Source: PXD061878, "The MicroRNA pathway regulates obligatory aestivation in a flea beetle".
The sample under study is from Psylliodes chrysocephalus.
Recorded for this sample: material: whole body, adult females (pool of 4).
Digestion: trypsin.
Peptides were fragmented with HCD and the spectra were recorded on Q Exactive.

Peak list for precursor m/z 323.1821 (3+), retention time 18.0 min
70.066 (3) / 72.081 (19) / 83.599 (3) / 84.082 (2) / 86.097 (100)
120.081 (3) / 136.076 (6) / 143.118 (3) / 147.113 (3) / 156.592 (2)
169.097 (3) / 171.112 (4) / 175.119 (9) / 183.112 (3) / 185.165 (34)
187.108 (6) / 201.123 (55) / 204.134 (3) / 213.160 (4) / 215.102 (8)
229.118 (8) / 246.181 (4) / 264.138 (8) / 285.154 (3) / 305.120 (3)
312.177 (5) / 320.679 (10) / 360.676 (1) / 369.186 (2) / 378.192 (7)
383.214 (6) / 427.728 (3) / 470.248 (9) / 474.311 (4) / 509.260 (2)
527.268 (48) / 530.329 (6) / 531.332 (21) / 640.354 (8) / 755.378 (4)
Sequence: LVDLGSAHR
Posterior probability: 99%
Competing matches: none in contention
Precursor error: -0.2 ppm | Bond coverage: 8 of 8 | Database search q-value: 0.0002 | Protein: Obscurin (PSYICH_LOCUS8494, A0A9P0GFX6) | Residues: 4261-4269 | Taxon: Psylliodes chrysocephalus | Precursor neutral mass: 966.524 Da
Matched peaks: 72.081 -> imm. V, 86.097 -> imm. L/I, 143.118 -> internal LG-CO, 156.592 -> y2++, 171.112 -> internal LG, 175.119 -> y1, 185.165 -> a2, 187.108 -> internal VD-CO, 201.123 -> internal DL-CO, 213.160 -> b2, 215.102 -> internal VD, 229.118 -> internal DL, 264.138 -> y5++, 312.177 -> y2, 320.679 -> y6++, 369.186 -> y7-H2O++, 378.192 -> y7++, 383.214 -> y3, 427.728 -> y8++, 470.248 -> y4, 509.260 -> y5-H2O, 527.268 -> y5, 640.354 -> y6, 755.378 -> y7